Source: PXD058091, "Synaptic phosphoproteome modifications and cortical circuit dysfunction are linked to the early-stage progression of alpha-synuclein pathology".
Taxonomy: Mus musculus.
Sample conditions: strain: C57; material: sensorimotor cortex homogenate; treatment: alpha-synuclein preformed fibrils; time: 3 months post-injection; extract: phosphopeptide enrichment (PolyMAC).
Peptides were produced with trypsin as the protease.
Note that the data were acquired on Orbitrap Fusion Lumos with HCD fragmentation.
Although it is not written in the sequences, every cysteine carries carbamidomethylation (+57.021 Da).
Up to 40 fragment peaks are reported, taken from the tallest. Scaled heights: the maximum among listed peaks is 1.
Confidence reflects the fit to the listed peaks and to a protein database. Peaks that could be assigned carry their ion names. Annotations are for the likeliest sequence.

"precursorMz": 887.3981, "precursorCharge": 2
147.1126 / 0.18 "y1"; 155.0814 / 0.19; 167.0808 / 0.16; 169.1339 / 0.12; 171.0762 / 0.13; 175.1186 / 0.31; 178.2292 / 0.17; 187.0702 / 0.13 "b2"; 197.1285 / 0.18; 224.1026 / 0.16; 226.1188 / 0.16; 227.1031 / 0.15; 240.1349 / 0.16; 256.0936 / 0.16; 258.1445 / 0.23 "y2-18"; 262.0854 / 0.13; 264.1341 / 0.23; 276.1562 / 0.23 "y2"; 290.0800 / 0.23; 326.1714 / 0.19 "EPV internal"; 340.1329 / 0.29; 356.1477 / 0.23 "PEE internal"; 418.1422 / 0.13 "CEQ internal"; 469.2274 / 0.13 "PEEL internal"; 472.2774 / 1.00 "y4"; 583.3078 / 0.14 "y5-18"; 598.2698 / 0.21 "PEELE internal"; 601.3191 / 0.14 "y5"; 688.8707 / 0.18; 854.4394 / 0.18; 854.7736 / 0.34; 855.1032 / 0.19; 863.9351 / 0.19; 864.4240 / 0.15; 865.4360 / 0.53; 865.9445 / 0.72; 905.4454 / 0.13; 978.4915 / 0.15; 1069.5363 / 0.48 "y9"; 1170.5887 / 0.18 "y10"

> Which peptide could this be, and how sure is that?
GECEQTPEELEPVEK - 99%

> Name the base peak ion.
The ion y4 accounts for m/z 472.2774: the last 4 residues (PVEK), charge 1+.

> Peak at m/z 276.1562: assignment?
The signal at m/z 276.1562 corresponds to y2, namely the last 2 residues (EK), charge 1+.

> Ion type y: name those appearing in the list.
y1, y2, y4, y5, y9 and y10.

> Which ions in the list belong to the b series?
b2.